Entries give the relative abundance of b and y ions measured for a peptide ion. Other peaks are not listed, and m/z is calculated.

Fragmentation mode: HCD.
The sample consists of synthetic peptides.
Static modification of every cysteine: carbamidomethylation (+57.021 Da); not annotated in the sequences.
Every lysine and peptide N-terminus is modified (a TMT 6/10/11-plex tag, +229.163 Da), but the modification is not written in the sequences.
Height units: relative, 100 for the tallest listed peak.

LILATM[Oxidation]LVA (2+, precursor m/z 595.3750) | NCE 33
189.123 17 = y(2)
302.207 2 = y(3)
343.254 3 = b(1)
456.338 12 = b(2)
569.422 24 = b(3)
640.460 46 = b(4)
741.507 34 = b(5)
888.543 100 = b(6)
1001.627 36 = b(7)

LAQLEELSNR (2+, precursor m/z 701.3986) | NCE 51
175.119 61 = y(1)
289.162 9 = y(2)
343.254 71 = b(1)
376.194 10 = y(3)
414.291 67 = b(2)
489.278 14 = y(4)
542.350 100 = b(3)
618.321 9 = y(5)
655.434 27 = b(4)
747.363 2 = y(6)
784.477 24 = b(5)
860.447 2 = y(7)
913.519 6 = b(6)
1059.543 2 = y(9)

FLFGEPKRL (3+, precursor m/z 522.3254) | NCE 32
132.102 1 = y(1)
288.203 2 = y(2)
371.760 100 = y(4)^2
377.239 11 = b(1)
436.282 1 = y(5)^2
464.793 3 = y(6)^2
490.323 20 = b(2)
538.327 10 = y(7)^2
594.869 13 = y(8)^2
637.391 9 = b(3)
639.387 8 = b(7)^2
694.413 15 = b(4)
742.514 2 = y(4)
823.455 28 = b(5)

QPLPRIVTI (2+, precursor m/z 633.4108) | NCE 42
132.102 5 = y(1)
233.150 17 = y(2)
358.229 100 = b(1)
411.263 33 = b(5)^2
445.302 4 = y(4)
455.282 9 = b(2)
467.805 5 = b(6)^2
517.340 7 = b(7)^2
567.863 4 = b(8)^2
568.366 62 = b(3)
601.403 1 = y(5)
665.418 2 = b(4)
698.456 17 = y(6)
811.540 3 = y(7)
908.593 63 = y(8)